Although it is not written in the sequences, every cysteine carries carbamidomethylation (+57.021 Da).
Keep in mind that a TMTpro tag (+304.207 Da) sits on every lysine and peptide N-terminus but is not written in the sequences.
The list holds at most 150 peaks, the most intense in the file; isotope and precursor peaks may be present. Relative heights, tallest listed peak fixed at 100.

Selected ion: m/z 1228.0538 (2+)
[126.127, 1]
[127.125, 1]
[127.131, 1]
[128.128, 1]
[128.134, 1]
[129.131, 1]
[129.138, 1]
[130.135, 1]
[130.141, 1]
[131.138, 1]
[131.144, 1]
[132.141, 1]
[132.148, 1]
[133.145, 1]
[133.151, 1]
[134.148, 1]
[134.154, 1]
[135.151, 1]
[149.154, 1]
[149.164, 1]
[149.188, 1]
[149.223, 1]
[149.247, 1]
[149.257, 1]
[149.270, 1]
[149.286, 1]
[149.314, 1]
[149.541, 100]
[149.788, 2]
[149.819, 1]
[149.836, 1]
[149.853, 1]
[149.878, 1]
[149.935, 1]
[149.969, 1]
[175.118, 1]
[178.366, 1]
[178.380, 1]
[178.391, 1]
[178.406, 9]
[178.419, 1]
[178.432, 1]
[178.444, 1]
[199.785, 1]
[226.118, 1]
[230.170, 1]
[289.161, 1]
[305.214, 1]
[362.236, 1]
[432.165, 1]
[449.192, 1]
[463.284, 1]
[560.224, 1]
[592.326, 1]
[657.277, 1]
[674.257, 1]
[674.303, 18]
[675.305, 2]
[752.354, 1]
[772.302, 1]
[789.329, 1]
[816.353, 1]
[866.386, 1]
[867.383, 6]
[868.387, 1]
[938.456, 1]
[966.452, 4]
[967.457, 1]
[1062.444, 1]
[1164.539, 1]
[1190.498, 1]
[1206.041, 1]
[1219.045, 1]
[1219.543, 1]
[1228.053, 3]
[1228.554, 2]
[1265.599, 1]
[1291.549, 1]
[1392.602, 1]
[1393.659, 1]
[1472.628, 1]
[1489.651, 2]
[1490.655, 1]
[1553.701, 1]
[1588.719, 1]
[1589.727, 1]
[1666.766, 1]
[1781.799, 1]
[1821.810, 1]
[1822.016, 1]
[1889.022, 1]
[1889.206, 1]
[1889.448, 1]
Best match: GTECDVPTTQCIDPQCGGR 0.60; or something else 0.40
Neutral mass: 2454.093 Da
Peak annotations: 175.12 is y1, 289.16 is y3, 449.19 is y4, 674.30 is y6, 789.33 is y7, 1062.44 is y9, 1190.50 is y10, 1291.55 is y11, 1392.60 is y12, 1489.65 is y13, 1588.72 is y14, 362.24 is b1, 463.28 is b2, 592.33 is b3, 752.35 is b4, 867.38 is b5, 966.45 is b6, 1265.60 is b9, 1393.66 is b10, 1553.70 is b11, 1666.77 is b12, 1781.80 is b13, 432.17 is y4-NH3, 560.22 is y5-NH3, 657.28 is y6-NH3, 772.30 is y7-NH3, 1472.63 is y13-NH3, 938.46 is a6, 1219.05 is parent-H2O^2+, 1219.54 is parent-NH3^2+, 1228.05 is parent^2+, 305.21 is intact tag, 126.13 is reporter ion, 127.13 is reporter ion, 127.13 is reporter ion, 128.13 is reporter ion, 128.13 is reporter ion, 129.13 is reporter ion, 129.14 is reporter ion, 130.14 is reporter ion, 130.14 is reporter ion, 131.14 is reporter ion, 131.14 is reporter ion, 132.14 is reporter ion, 132.15 is reporter ion, 133.15 is reporter ion, 133.15 is reporter ion, 134.15 is reporter ion, 134.15 is reporter ion, 135.15 is reporter ion, 675.31 is y6 isotope, 868.39 is b5 isotope, 967.46 is b6 isotope, 1228.55 is parent^2+ isotope, 1490.66 is y13 isotope, 1589.73 is y14 isotope

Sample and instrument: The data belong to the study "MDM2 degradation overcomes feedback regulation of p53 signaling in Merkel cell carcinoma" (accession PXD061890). The material is from Homo sapiens. Proteins were subjected to digestion with trypsin. Instrument = Orbitrap Fusion Lumos; fragmentation = HCD.